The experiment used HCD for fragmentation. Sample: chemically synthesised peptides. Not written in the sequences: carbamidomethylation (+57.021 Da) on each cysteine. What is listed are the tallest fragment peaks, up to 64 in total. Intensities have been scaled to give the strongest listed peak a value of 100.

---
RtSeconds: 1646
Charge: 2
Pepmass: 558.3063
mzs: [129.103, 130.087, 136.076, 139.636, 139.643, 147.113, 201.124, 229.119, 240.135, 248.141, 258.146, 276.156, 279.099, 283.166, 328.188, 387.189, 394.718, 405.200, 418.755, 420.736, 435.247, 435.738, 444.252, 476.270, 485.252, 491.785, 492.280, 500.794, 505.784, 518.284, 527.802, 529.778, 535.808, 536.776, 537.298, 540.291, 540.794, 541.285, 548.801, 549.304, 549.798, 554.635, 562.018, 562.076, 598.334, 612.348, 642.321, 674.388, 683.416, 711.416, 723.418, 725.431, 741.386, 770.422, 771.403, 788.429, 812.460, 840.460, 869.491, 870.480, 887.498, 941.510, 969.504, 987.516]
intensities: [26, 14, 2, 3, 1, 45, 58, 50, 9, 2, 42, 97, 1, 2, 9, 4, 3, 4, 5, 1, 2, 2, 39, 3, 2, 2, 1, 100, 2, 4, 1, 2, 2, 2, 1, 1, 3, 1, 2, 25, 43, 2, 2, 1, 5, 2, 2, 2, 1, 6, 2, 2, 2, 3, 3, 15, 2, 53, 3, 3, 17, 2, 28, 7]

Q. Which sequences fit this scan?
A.
1. DLVNRLEEK, very strong

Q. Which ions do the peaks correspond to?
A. 129.103 -> y1-H2O, 130.087 -> y1-NH3, 147.113 -> y1, 201.124 -> a2, 229.119 -> b2, 258.146 -> y2-H2O, 276.156 -> y2, 328.188 -> b3, 387.189 -> y3-H2O, 394.718 -> y6++, 405.200 -> y3, 420.736 -> b7++, 435.247 -> y7-H2O++, 435.738 -> y7-NH3++, 444.252 -> y7++, 485.252 -> b8++, 491.785 -> y8-H2O++, 492.280 -> y8-NH3++, 500.794 -> y8++, 518.284 -> y4, 549.304 -> p-H2O++, 549.798 -> p-NH3++, 598.334 -> b5, 674.388 -> y5, 711.416 -> b6, 770.422 -> y6-H2O, 771.403 -> y6-NH3, 788.429 -> y6, 812.460 -> a7, 840.460 -> b7, 869.491 -> y7-H2O, 887.498 -> y7, 941.510 -> a8, 969.504 -> b8

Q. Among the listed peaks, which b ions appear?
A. b2, b3, b5, b6, b7 and b8.

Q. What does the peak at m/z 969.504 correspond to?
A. That's b8 at m/z 969.504, in other words the first 8 residues (DLVNRLEE), charge 1+.